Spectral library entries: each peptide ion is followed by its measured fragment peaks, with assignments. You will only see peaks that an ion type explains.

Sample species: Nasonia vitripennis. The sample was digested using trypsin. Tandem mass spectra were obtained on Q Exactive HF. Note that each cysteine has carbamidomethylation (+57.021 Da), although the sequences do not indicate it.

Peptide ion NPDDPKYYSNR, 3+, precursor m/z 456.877
927.458: 76 y7
830.415: 196 y6
702.319: 999 y5
627.788: 91 y10 2+
539.255: 510 y4
464.237: 946 y7 2+
442.154: 136 b4
425.128: 75 b4-NH3
415.710: 114 y6 2+
389.217: 87 int. PKY
376.193: 448 y3
328.113: 455 int. PDD
226.155: 342 int. PK
213.086: 79 int. PD
212.102: 82 b2
195.076: 100 b2-NH3
175.118: 170 y1
136.076: 575 Y immonium
How sure: 99%